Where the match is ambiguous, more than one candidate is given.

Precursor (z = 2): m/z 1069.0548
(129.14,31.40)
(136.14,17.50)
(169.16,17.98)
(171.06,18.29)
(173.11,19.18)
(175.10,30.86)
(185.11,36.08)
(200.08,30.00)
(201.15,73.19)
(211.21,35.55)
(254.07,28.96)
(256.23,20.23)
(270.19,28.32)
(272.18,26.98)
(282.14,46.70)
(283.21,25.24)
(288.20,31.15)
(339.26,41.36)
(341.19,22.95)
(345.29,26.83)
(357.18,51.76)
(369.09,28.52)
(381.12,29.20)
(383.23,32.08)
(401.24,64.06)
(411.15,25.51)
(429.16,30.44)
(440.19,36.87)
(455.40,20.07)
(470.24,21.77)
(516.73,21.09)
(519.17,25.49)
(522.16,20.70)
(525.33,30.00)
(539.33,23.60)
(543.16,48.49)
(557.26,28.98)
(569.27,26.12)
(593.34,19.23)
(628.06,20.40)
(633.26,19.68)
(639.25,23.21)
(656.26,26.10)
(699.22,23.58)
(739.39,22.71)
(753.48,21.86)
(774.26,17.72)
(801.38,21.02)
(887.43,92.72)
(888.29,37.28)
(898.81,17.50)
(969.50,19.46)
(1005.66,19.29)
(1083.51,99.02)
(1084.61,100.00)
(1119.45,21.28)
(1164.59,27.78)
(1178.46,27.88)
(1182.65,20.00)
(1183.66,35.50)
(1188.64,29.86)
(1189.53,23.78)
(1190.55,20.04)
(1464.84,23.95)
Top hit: SIAESSVPIAVPVPTGGDDPTK (confidence 90%)
Elemental formula: C93H153N23O34
Theoretical neutral mass: 2136.0950 Da
Error: +0.0 ppm
Share of listed intensity explained: 35%
Backbone bonds with an ion: 7 of 21
From protein: Inosine-5'-monophosphate dehydrogenase (guaB, I7G4D6)
Position in protein: 53-74
Protein's organism: Mycolicibacterium smegmatis
What each peak is:
y1-H2O: 129.14
a2: 173.11
b2: 201.15
b3-H2O: 254.07
b3: 272.18
y3: 345.29
b4-H2O: 383.23
b4: 401.24
b5-H2O: 470.24
b6-H2O or y5-H2O: 557.26
b7-H2O: 656.26
b8-H2O: 753.48
y9: 887.43
y9 13C: 888.29
y10-NH3 or y20++: 969.50
y11: 1083.51
y12-H2O: 1164.59
y12: 1182.65

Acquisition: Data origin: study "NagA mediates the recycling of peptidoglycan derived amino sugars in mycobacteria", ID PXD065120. Sample source (organism): Mycolicibacterium smegmatis. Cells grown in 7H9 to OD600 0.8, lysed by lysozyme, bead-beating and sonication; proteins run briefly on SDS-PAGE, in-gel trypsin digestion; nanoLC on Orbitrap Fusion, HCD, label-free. Conditions of this sample: material: whole cells; medium: Middlebrook 7H9; time: mid-exponential phase (OD600 0.8); genotype: nagA deletion mutant. Digest: trypsin. These spectra were measured on Orbitrap Fusion. Fragment tolerance: 0.5 m/z.